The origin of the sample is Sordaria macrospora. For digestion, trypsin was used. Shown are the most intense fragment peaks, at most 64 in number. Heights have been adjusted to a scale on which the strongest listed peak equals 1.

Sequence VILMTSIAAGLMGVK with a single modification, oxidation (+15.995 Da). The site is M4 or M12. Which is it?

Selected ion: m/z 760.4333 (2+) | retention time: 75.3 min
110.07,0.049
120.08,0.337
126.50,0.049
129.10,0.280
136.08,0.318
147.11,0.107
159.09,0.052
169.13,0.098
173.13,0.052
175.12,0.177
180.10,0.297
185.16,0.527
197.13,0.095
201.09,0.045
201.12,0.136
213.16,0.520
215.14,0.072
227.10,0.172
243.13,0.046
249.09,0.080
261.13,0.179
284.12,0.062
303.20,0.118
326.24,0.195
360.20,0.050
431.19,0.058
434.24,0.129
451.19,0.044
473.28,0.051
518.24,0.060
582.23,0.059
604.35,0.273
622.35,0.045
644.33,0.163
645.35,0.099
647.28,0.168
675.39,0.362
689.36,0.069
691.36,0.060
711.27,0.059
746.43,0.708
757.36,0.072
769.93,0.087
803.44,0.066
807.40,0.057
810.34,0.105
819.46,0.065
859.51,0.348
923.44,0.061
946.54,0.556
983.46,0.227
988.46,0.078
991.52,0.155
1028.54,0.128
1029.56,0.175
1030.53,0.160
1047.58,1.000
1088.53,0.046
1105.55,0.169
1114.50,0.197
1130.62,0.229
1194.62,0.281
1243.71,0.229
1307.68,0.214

Placement on M4 fits y(8) at 746.43, y(10) at 946.54 and y(11) at 1047.58; placement on M12 does not. The site is M4: VILM[Oxidation]TSIAAGLMGVK.

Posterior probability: 99%
Assignments: 147.11 y(1); 303.20 y(3); 434.24 y(4); 604.35 y(6); 675.39 y(7); 746.43 y(8); 859.51 y(9); 946.54 y(10); 1047.58 y(11); 1194.62 y(12); 213.16 b(2); 326.24 b(3); 473.28 b(4); 129.10 y(1)-H2O; 1130.62 y(12)-CH4SO; 1243.71 y(13)-CH4SO; 645.35 y(13)-H2O 2+; 185.16 a(2); 173.13 int. SI-CO; 201.12 int. SI; 249.09 int. M[Oxidation]T; 261.13 int. LM[Oxidation]